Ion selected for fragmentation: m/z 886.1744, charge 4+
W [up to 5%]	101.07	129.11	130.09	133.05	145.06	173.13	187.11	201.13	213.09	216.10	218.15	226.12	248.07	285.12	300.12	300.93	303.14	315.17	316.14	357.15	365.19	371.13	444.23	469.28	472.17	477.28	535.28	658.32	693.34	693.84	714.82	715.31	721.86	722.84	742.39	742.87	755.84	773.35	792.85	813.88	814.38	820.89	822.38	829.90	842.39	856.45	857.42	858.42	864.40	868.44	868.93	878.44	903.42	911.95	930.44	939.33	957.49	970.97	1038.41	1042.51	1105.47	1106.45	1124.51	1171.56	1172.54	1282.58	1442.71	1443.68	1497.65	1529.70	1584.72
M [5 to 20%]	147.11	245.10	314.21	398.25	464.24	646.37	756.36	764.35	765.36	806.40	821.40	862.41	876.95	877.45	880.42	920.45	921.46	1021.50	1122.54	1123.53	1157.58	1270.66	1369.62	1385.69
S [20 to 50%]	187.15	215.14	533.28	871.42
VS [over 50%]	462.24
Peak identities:
* 147.11 = y1
* 218.15 = y2
* 365.19 = y3
* 462.24 = y4
* 533.28 = y5
* 646.37 = y6
* 806.40 = y7
* 920.45 = y8
* 1021.50 = y9
* 1122.54 = y10
* 1282.58 = y11
* 1369.62 = y12
* 792.85 = y15++
* 842.39 = y16++
* 215.14 = b2
* 314.21 = b3
* 477.28 = b4
* 1157.58 = b10
* 1270.66 = b11
* 1385.69 = b12
* 693.34 = b12++
* 1442.71 = b13
* 721.86 = b13++
* 829.90 = b15++
* 880.42 = b16++
* 129.11 = y1-H2O
* 130.09 = y1-NH3
* 201.13 = y2-NH3
* 398.25 = y4-CH4SO
* 444.23 = y4-H2O
* 469.28 = y5-CH4SO
* 315.17 = y6-NH3++
* 856.45 = y8-CH4SO
* 903.42 = y8-NH3
* 957.49 = y9-CH4SO
* 820.89 = b15-H2O++
* 871.42 = b16-H2O++
* 970.97 = b18-NH3++
* 1042.51 = b20-H2O++
* 187.15 = a2
* 145.06 = internal GS
* 216.10 = internal TN
* 245.10 = internal PM[Oxidation]
* 248.07 = internal SC[Carbamidomethyl]
* 303.14 = internal SGAS
* 316.14 = internal APM[Oxidation]
* 133.05 = immonium C(cam)
* 693.84 = b12++ M+1
* 821.40 = b15-H2O++ M+1
Proposed peptide: TIVYNVNHSELDGSETVVSGASC[Carbamidomethyl]TTNC[Carbamidomethyl]LAPM[Oxidation]AK
Match confidence: 99%
Alternatives: -
Modifications: carbamidomethylation on C23, carbamidomethylation on C27 and oxidation on M31; Elemental formula: C146H237N41O55S3; Monoisotopic mass: 3540.6171 Da; Explained intensity: 72%; Bonds covered: 23 of 32; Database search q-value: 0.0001; Order not shown by the fragments: T1-I2, N5-E10, S14-E15, S19-A21

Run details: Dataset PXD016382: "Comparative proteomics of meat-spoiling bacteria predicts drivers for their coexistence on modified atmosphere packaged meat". Conditions of this sample: material: bacterial cells; medium: meat simulation medium; time: exponential growth phase. Enzyme: trypsin. Instrument and fragmentation method: Q Exactive HF-X, HCD.